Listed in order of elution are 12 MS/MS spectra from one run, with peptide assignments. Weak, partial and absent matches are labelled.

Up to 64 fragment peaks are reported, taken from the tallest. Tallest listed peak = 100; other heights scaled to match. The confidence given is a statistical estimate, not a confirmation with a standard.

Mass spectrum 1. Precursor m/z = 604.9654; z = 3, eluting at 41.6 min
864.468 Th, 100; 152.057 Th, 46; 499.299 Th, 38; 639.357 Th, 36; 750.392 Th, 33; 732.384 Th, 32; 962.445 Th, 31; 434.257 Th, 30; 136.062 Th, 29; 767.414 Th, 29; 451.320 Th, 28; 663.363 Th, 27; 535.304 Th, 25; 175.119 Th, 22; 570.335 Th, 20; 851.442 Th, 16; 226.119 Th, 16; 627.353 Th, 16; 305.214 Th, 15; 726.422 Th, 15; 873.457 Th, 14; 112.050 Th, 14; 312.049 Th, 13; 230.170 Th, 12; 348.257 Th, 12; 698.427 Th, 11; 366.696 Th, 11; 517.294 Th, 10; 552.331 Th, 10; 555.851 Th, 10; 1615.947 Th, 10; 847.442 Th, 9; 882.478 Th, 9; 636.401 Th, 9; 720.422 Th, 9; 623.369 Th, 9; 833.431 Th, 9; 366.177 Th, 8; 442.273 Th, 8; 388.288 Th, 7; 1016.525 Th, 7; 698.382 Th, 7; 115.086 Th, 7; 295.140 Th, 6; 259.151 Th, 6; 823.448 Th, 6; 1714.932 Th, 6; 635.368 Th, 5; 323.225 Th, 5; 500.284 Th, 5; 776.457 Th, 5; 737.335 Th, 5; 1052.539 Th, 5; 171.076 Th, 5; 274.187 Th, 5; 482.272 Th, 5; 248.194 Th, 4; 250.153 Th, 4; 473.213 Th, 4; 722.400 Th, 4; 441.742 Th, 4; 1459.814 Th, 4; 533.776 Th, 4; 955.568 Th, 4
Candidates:
- (+304.21)-ETQSTPQS(+79.97)APQVR (confidence 0.99)
Mods: a TMTpro tag on the N-terminus and phosphorylation on S8
Molecular formula: C66[13C]7H123N20[15N]2O29P
Precursor error: +0.2 ppm
Protein match: RAS protein activator like 2 (Rasal2, E9PW37)
Annotation: y8-H3PO4 = 864.468, y4 = 499.299, y6-H3PO4 = 639.357, b4 = 750.392, b4-H2O = 732.384, y8 = 962.445, b1 = 434.257, y7-H3PO4 = 767.414, b3 = 663.363, b2 = 535.304, y1 = 175.119, y5 = 570.335, b5 = 851.442, internal PQ = 226.119, intact tag = 305.214, b2-H2O = 517.294, b5-H2O = 833.431, a5 = 823.448, a3 = 635.368, y6 = 737.335, y10-H3PO4 = 1052.539, y2 = 274.187, y4-NH3 = 482.272, y4++ = 250.153, y8-NH3++ = 473.213, a4 = 722.400

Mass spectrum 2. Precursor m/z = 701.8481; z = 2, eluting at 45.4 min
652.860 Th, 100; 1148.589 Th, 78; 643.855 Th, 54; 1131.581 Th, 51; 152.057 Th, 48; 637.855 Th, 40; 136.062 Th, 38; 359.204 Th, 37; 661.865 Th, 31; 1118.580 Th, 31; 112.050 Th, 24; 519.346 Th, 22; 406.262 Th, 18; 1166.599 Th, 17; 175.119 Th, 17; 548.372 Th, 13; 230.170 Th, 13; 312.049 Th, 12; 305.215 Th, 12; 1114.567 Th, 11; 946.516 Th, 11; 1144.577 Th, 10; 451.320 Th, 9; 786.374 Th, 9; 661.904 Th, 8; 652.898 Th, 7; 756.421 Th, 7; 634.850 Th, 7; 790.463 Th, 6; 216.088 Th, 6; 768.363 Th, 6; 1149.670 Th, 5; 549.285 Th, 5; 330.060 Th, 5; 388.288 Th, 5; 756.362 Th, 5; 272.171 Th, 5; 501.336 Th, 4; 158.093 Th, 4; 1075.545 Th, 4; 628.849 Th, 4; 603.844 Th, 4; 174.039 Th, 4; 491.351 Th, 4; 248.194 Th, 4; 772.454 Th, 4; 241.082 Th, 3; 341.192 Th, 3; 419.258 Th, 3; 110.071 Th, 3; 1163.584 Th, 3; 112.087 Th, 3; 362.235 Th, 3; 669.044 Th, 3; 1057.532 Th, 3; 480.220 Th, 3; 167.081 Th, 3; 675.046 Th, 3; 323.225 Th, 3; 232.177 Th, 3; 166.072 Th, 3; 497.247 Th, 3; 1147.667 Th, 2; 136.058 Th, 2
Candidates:
- (+304.21)-TLPSSSS(+79.97)PSR (confidence 0.95)
Mods: a TMTpro tag on the N-terminus and phosphorylation on S7
Molecular formula: C49[13C]7H97N14[15N]2O23P
Precursor error: -0.7 ppm
Protein match: AN1-type zinc finger protein 2B (Zfand2b, Q91X58)
Annotation: prec-H3PO4++ = 652.860, y3 = 359.204, b2 = 519.346, b1 = 406.262, y1 = 175.119, intact tag = 305.215, b7-H3PO4 = 946.516, y8-H3PO4 = 786.374, b5 = 790.463, b2-H2O = 501.336, y1-NH3 = 158.093, a2 = 491.351, b5-H2O = 772.454, y3-H2O = 341.192, immonium R-NH3 = 112.087

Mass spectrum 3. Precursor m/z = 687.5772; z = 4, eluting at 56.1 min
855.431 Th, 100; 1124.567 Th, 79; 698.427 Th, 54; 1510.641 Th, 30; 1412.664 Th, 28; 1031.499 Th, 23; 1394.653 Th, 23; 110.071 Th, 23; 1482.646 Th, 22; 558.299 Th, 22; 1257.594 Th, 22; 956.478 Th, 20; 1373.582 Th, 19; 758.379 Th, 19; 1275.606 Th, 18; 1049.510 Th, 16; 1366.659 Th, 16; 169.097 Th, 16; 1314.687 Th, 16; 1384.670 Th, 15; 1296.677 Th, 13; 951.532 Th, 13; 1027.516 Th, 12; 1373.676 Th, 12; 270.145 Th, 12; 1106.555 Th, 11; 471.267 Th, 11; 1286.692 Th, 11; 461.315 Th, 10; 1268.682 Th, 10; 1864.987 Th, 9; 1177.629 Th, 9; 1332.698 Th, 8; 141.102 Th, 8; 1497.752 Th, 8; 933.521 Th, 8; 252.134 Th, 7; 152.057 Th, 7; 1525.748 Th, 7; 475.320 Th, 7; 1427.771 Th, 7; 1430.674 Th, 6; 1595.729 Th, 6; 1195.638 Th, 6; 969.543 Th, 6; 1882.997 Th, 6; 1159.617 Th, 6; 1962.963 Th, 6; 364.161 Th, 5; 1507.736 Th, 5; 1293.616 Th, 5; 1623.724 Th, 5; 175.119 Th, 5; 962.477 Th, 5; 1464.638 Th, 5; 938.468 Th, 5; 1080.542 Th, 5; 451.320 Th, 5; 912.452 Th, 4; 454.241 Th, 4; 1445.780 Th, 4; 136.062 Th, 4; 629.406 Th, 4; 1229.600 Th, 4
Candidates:
- (+304.21)-RPAS(+79.97)PSS(+79.97)PEHLPATPAESPAQR (confidence 0.55)
- (+304.21)-RPAS(+79.97)PS(+79.97)SPEHLPATPAESPAQR (confidence 0.40)
Localization is not certain.
Protein match: Sin3 histone deacetylase corepressor complex component SDS3 (Suds3, Q8BR65)
Annotation, assuming the first: y8 = 855.431, y11 = 1124.567, b4-H3PO4 = 698.427, b10 = 1510.641, b10-H3PO4 = 1412.664, immonium H = 110.071, a10 = 1482.646, y5 = 558.299, y9 = 956.478, b9 = 1373.582, y7 = 758.379, b9-H3PO4 = 1275.606, b7-H3PO4 = 1049.510, internal PA = 169.097, y10 = 1027.516, internal PAT = 270.145, y11-H2O = 1106.555, y4 = 471.267, b1 = 461.315, internal PA-CO = 141.102, internal PAT-H2O = 252.134, b11-H3PO4 = 1525.748, a11 = 1595.729, b16-H3PO4 = 1962.963, internal PEH = 364.161, b11 = 1623.724, y1 = 175.119, b6-H2O = 962.477, y9-H2O = 938.468, y4-NH3 = 454.241, b3 = 629.406

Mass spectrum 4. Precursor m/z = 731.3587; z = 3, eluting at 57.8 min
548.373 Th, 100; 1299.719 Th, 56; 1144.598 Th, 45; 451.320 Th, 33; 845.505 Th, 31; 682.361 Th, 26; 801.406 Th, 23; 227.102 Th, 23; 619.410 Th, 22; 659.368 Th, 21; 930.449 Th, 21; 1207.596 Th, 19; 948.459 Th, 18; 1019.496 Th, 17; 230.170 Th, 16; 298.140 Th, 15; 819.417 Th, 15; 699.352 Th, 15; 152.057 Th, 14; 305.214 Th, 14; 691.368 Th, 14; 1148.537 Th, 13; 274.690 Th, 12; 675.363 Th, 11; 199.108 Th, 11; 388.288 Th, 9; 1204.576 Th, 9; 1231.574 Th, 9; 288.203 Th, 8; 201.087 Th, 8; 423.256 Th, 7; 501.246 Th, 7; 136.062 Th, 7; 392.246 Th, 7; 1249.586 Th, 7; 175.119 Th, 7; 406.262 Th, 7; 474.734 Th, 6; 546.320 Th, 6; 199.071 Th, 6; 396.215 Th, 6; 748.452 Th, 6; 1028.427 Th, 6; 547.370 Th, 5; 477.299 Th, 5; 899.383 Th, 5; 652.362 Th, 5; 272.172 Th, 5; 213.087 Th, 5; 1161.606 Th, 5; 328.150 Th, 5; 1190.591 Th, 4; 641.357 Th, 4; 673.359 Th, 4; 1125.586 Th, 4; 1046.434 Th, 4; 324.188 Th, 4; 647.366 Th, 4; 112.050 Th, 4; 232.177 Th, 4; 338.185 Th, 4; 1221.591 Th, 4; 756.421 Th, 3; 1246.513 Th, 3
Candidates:
- (+304.21)-TAS(+79.97)EGSEAETPEAPK(+304.21) (confidence 0.98)
Mods: a TMTpro tag on the N-terminus, phosphorylation on S3 and a TMTpro tag on K15
Molecular formula: C77[13C]14H149N18[15N]4O37P
Precursor error: +0.0 ppm
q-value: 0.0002
Protein match: La-related protein 7 (Larp7, Q05CL8)
Annotation: y2 = 548.373, y1 = 451.320, y5 = 845.505, y3 = 619.410, b7-H3PO4 = 948.459, b8-H3PO4 = 1019.496, internal PEA = 298.140, b6-H3PO4 = 819.417, intact tag = 305.214, b9-H3PO4 = 1148.537, y2++ = 274.690, b4-H3PO4 = 675.363, y5++ = 423.256, b10-H3PO4 = 1249.586, b1 = 406.262, b3-H3PO4 = 546.320, y4 = 748.452, b7-H2O = 1028.427, b2 = 477.299, b6-H2O = 899.383, internal ETP = 328.150, b7 = 1046.434, b9 = 1246.513

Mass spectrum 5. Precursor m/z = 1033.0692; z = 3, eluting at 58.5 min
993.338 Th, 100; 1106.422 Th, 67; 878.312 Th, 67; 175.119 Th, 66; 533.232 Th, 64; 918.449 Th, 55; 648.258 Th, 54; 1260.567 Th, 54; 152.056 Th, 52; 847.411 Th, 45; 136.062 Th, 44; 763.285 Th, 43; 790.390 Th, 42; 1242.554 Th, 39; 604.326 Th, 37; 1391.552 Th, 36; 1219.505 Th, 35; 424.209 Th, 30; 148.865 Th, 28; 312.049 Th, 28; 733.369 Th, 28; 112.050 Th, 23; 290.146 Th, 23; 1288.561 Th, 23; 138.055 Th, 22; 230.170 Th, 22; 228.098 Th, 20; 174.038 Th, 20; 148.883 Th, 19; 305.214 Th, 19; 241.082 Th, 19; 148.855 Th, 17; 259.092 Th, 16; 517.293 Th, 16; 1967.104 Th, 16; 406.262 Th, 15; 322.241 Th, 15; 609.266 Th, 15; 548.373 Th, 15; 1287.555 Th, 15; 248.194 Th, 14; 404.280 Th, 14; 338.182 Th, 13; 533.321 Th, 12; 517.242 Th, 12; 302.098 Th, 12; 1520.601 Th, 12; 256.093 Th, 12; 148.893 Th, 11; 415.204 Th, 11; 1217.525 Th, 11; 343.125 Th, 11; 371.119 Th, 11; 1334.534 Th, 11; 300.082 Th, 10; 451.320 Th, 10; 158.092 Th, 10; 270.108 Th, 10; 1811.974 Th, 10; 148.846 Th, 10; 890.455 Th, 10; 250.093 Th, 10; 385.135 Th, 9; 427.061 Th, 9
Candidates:
- (+304.21)-MES(+79.97)EAGADDSAEEGDLLDDDDNEDR (confidence 0.95)
- (+304.21)-MESEAGADDS(+79.97)AEEGDLLDDDDNEDR (confidence 0.05)
Localization is not certain.
Mods: a TMTpro tag on the N-terminus and phosphorylation on S3
Molecular formula: C111[13C]7H183N30[15N]2O61PS
Precursor error: +0.7 ppm
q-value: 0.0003
Protein match: Heterogeneous nuclear ribonucleoproteins C1/C2 (Hnrnpc, Q9Z204)
Annotation, assuming the first: y8 = 993.338, y9 = 1106.422, y7 = 878.312, y1 = 175.119, y4 = 533.232, y5 = 648.258, y6 = 763.285, y12 = 1391.552, y10 = 1219.505, y2 = 290.146, intact tag = 305.214, internal ADD = 302.098, y13 = 1520.601, y11 = 1334.534, y1-NH3 = 158.092

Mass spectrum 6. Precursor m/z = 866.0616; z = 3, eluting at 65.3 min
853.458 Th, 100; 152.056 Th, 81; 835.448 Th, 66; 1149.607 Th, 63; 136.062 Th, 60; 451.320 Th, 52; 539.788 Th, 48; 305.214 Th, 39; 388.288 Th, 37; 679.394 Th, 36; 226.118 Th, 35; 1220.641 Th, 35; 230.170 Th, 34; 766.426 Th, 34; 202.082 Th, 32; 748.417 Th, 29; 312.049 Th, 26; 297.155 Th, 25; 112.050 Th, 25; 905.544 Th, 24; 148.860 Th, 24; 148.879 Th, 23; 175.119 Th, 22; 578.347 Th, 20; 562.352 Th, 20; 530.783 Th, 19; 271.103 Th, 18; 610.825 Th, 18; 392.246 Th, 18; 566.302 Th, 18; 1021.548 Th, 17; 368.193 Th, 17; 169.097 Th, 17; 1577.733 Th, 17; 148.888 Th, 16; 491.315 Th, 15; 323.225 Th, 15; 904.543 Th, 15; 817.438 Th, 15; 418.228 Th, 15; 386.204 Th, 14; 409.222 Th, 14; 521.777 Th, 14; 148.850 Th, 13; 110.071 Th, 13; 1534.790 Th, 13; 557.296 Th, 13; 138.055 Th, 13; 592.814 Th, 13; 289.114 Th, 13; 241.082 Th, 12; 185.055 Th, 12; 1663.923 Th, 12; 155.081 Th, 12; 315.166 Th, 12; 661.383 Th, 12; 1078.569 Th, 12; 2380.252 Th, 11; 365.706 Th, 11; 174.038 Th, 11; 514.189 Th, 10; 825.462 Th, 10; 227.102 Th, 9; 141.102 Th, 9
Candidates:
- (+304.21)-SVSTSSPAGAAIASTSGASNNSSS(+79.97)N (confidence 0.80)
- (+304.21)-SVSTSSPAGAAIASTSGASNNSS(+79.97)SN (confidence 0.10)
Localization is not certain.
Protein match: Serine/threonine-protein kinase tousled-like 2 (Tlk2, O55047)
Annotation, assuming the first: b6 = 853.458, b6-H2O = 835.448, b10 = 1149.607, intact tag = 305.214, b4 = 679.394, internal PAG = 226.118, b11 = 1220.641, b5 = 766.426, y2-H3PO4 = 202.082, b5-H2O = 748.417, internal PAGA = 297.155, b3 = 578.347, b1 = 392.246, b8 = 1021.548, internal PAGAA = 368.193, b2 = 491.315, y3-H3PO4 = 289.114, b4-H2O = 661.383, b9 = 1078.569, a6 = 825.462

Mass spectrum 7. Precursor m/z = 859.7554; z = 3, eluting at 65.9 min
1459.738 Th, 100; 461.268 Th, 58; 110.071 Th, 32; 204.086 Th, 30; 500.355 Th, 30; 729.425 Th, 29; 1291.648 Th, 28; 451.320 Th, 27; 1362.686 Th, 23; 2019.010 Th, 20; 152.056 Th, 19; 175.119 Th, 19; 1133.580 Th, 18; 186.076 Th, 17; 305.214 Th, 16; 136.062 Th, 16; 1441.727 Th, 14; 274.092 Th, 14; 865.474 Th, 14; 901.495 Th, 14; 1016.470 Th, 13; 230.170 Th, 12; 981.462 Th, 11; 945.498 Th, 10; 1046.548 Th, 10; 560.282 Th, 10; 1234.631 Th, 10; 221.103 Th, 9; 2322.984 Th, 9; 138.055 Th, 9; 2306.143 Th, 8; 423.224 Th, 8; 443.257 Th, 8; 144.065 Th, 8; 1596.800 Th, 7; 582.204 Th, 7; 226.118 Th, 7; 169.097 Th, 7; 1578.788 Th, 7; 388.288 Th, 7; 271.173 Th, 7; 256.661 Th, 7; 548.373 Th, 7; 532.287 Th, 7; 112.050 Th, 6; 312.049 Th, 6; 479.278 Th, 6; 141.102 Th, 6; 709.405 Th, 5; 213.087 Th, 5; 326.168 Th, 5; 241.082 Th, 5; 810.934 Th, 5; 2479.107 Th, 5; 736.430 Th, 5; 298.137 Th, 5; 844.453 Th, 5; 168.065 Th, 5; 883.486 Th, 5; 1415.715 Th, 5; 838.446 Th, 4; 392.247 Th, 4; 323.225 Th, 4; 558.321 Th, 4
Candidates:
- (+304.21)-SS(+79.97)PPVEHPAGTSTTDNDVIIR (confidence 0.98)
Mods: a TMTpro tag on the N-terminus and phosphorylation on S2
Molecular formula: C100[13C]7H175N28[15N]2O41P
Precursor error: -0.0 ppm
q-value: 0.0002
Protein match: Ankycorbin (Rai14, Q9EP71)
Annotation: y14 = 1459.738, b2-H3PO4 = 461.268, immonium H = 110.071, y4 = 500.355, y6 = 729.425, y12 = 1291.648, y13 = 1362.686, y19 = 2019.010, y1 = 175.119, y10 = 1133.580, intact tag = 305.214, y14-H2O = 1441.727, b6 = 981.462, y8 = 945.498, y9 = 1046.548, internal PPVEH = 560.282, y11 = 1234.631, internal PPVE = 423.224, y15 = 1596.800, internal PAG = 226.118, internal PA = 169.097, y15-H2O = 1578.788, y2-NH3 = 271.173, internal PA-CO = 141.102, internal PVE = 326.168, y7 = 844.453, b6-H3PO4 = 883.486, b1 = 392.247, b3-H3PO4 = 558.321

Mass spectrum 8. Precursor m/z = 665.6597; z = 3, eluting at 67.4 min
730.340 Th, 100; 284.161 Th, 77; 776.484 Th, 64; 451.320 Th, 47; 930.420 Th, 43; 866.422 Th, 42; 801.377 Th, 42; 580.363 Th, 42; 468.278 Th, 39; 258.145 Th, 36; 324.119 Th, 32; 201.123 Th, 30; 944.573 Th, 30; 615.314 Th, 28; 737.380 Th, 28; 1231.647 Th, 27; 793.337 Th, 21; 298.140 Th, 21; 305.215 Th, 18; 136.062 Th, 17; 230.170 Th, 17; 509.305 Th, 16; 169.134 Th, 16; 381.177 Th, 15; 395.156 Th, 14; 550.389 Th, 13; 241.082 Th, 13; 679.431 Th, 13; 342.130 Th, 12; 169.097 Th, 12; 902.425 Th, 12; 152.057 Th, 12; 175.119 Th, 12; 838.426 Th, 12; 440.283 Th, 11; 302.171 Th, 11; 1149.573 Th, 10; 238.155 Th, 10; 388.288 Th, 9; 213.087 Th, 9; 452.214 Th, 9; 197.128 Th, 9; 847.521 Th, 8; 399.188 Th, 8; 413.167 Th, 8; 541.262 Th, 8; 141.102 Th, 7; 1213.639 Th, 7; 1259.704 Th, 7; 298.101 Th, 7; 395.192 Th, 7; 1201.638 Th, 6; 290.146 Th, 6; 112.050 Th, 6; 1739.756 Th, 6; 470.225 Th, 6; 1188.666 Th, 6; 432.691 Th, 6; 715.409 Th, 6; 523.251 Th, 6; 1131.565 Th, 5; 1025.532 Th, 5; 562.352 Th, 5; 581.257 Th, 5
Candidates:
- (+42.01)-SET(+79.97)APAETAAPAPVEK(+304.21) (confidence 0.50)
- (+42.01)-S(+79.97)ETAPAETAAPAPVEK(+304.21) (confidence 0.40)
- (+42.01)-SETAPAET(+79.97)AAPAPVEK(+304.21) (confidence 0.05)
Localization is not certain.
Annotation, assuming the first: y4 = 776.484, y1 = 451.320, y2 = 580.363, y6 = 944.573, internal PAE = 298.140, intact tag = 305.215, b2-H2O = 241.082, y3 = 679.431, b3-H3PO4 = 342.130, y5 = 847.521, internal PAET = 399.188, b4-H3PO4 = 413.167, internal PAETAA = 541.262, internal PAETA = 470.225, y2-H2O = 562.352, b6-H3PO4 = 581.257

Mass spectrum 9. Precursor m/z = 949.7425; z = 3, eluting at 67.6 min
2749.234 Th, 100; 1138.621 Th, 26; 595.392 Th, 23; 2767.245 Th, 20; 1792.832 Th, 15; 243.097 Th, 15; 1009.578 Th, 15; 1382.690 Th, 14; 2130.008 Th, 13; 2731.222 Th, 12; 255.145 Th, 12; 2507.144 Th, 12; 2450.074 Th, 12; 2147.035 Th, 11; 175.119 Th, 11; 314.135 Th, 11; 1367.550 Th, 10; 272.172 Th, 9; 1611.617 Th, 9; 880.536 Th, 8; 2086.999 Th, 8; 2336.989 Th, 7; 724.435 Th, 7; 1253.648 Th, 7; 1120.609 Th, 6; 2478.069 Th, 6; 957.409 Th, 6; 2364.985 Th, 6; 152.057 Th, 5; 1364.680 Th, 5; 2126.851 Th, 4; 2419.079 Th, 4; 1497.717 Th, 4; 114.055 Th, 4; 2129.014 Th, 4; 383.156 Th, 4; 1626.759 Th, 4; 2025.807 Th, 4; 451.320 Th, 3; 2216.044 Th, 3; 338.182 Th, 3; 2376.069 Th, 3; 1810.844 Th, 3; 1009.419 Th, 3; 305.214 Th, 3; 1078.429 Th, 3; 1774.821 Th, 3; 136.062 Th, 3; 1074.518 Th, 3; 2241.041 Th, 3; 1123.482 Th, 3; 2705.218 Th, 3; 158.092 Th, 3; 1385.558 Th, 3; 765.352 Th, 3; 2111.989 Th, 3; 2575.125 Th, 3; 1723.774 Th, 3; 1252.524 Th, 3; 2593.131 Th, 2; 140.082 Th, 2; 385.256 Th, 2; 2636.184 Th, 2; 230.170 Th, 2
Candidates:
- (+42.01)-AEAC(+57.02)EPTRPS(+79.97)EDEDEEREPLLPR (confidence 0.95)
Mods: acetylation on the N-terminus, carbamidomethylation on C4 and phosphorylation on S10
Molecular formula: C113H180N33O49PS
Precursor error: -0.3 ppm
Protein match: Phosphatidylinositol 4-kinase type 2-beta (Pi4k2b, Q8CBQ5)
Annotation: y9 = 1138.621, y5 = 595.392, y15-H3PO4 = 1792.832, b2 = 243.097, y8 = 1009.578, y11 = 1382.690, y2-NH3 = 255.145, y21-H3PO4 = 2507.144, y18-H3PO4 = 2147.035, y1 = 175.119, b3 = 314.135, b12-H3PO4 = 1367.550, y2 = 272.172, b14-H3PO4 = 1611.617, y7 = 880.536, y6 = 724.435, y10 = 1253.648, y9-H2O = 1120.609, b21-H3PO4 = 2478.069, b8 = 957.409, b20-H3PO4 = 2364.985, y11-H2O = 1364.680, y12 = 1497.717, b1 = 114.055, y13 = 1626.759, b17-H3PO4 = 2025.807, b10-H3PO4 = 1123.482, y1-NH3 = 158.092, b22-H3PO4 = 2575.125, b11-H3PO4 = 1252.524, y3 = 385.256, y22-H3PO4 = 2636.184

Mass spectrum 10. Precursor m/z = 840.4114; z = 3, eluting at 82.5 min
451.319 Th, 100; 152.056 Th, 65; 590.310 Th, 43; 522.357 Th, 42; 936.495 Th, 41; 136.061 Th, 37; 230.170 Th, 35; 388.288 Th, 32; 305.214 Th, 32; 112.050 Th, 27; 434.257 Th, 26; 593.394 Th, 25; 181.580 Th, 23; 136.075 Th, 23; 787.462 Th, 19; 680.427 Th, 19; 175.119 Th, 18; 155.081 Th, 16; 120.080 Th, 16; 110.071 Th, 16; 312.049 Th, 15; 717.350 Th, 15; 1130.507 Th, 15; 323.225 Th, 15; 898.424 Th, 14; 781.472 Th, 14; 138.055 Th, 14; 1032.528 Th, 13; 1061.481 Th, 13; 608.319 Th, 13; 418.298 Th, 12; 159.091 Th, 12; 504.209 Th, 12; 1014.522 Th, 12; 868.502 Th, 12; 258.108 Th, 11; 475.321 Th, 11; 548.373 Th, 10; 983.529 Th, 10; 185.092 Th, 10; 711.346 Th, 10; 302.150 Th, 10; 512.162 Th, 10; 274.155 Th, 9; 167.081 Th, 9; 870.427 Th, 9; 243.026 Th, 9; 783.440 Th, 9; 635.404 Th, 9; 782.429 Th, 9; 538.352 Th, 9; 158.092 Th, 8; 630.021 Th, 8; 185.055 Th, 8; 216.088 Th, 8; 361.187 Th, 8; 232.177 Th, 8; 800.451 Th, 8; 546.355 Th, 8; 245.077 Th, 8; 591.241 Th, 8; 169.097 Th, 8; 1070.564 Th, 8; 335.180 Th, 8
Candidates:
- (+304.21)-ESS(+79.97)PLYSPGFSDSTSAAK(+304.21) (confidence 0.75)
- (+304.21)-ES(+79.97)SPLYSPGFSDSTSAAK(+304.21) (confidence 0.15)
- (+304.21)-ESSPLY(+79.97)SPGFSDSTSAAK(+304.21) (confidence 0.05)
Localization is not certain.
Protein match: Microtubule-associated protein 1B (Map1b, P14873)
Annotation, assuming the first: y1 = 451.319, b3-H3PO4 = 590.310, y2 = 522.357, intact tag = 305.214, b1 = 434.257, y3 = 593.394, immonium Y = 136.075, y4 = 680.427, immonium F = 120.080, b7-H2O = 1130.507, b5 = 898.424, y5 = 781.472, b6 = 1061.481, internal PGFSD = 504.209, y6 = 868.502, y7 = 983.529, internal PGF = 302.150, a5 = 870.427, b5-H3PO4 = 800.451, internal PGFSDS = 591.241, y8 = 1070.564

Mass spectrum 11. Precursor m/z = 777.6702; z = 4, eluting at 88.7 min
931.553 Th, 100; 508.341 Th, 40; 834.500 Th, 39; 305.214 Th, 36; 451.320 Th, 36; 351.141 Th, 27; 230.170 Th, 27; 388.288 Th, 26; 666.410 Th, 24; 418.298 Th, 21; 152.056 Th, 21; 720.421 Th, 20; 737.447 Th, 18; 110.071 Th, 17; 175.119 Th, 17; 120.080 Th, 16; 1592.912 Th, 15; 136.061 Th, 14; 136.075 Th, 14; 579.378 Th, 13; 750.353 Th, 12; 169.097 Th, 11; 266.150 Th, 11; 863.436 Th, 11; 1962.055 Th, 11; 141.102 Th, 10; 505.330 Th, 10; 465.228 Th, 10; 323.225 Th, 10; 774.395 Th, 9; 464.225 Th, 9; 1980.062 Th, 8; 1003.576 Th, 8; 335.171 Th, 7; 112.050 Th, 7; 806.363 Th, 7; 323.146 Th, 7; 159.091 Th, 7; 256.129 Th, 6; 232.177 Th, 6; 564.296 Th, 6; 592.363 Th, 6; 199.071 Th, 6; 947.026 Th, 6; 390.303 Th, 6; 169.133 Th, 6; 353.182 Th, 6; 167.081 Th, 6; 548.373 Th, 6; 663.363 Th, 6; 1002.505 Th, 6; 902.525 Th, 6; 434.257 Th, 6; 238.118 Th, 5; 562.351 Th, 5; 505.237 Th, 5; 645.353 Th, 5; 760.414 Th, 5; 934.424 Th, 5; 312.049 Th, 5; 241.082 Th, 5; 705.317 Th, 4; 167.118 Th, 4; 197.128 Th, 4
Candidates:
- (+304.21)-LSSQLS(+79.97)EEK(+304.21)WNSVPPASAGK(+304.21) (confidence 0.98)
Mods: a TMTpro tag on the N-terminus, phosphorylation on S6, a TMTpro tag on K9 and a TMTpro tag on K20
Molecular formula: C116[13C]21H223N28[15N]6O44P
Precursor error: -0.2 ppm
Protein match: Protein LYRIC (Mtdh, Q80WJ7)
Annotation: y7 = 931.553, y2 = 508.341, y6 = 834.500, intact tag = 305.214, y1 = 451.320, y4 = 666.410, b1 = 418.298, b4 = 720.421, y5 = 737.447, b9-H3PO4 = 1592.912, y3 = 579.378, internal PA = 169.097, internal PPA = 266.150, internal PA-CO = 141.102, b2 = 505.330, b12-H3PO4 = 1980.062, immonium W = 159.091, internal PAS = 256.129, b3 = 592.363, b11-H3PO4++ = 947.026, a1 = 390.303, internal VP-CO = 169.133, internal PPAS = 353.182, b6-H3PO4 = 902.525, internal PAS-H2O = 238.118, y3-NH3 = 562.351, internal VP = 197.128

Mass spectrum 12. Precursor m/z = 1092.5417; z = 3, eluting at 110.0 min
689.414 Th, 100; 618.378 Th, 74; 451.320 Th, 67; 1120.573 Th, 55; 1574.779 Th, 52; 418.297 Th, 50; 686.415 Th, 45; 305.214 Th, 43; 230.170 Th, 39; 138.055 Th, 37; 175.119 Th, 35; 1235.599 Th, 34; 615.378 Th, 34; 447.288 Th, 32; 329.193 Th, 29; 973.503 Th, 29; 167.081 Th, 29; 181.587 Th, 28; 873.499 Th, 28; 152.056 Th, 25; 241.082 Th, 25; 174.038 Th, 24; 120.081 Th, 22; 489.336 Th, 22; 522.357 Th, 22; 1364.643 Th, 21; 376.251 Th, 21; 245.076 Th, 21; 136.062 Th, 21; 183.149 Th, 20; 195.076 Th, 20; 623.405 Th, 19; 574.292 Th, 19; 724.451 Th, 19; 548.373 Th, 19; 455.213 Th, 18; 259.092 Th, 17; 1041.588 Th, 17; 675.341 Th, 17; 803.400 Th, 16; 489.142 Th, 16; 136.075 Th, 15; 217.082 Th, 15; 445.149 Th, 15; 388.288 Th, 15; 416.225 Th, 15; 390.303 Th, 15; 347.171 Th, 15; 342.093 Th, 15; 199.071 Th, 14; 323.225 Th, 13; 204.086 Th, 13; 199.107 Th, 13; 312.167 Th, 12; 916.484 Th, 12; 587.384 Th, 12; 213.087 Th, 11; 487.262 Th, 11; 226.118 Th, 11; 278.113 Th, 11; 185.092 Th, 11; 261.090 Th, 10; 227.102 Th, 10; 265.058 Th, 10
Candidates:
- (+304.21)-LAEAPSPAPT(+79.97)PSPTPLEDFGLQTSASPGR (confidence 0.40)
- (+304.21)-LAEAPSPAPTPS(+79.97)PTPLEDFGLQTSASPGR (confidence 0.30)
- (+304.21)-LAEAPSPAPTPSPT(+79.97)PLEDFGLQTSASPGR (confidence 0.25)
Localization is not certain.
Protein match: Protein scribble homolog (Scrib, Q80U72)
Annotation, assuming the first: b4 = 689.414, b3 = 618.378, y11 = 1120.573, y15 = 1574.779, b1 = 418.297, intact tag = 305.214, y1 = 175.119, y12 = 1235.599, y3 = 329.193, y10 = 973.503, internal PS-H2O = 167.081, b6 = 873.499, immonium F = 120.081, b2 = 489.336, y13 = 1364.643, internal ED = 245.076, y6 = 574.292, internal PLED = 455.213, b8 = 1041.588, y7 = 675.341, y8 = 803.400, internal ED-CO = 217.082, y4 = 416.225, a1 = 390.303, internal PT = 199.107, y3-NH3 = 312.167, y9 = 916.484, y5 = 487.262, internal PS = 185.092

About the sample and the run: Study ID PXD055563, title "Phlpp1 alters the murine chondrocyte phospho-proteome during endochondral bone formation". Species: Mus musculus. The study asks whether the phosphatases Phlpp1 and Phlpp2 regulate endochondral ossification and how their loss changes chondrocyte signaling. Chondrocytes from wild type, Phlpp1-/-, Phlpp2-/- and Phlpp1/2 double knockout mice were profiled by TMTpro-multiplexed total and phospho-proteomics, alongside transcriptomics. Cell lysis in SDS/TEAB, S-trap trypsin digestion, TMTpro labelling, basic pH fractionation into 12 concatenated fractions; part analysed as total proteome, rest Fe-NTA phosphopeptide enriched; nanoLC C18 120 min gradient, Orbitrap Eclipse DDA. The sample: material: chondrocytes; extract: phosphopeptide enriched (Fe-NTA); fraction: 06. Digestion protease: trypsin.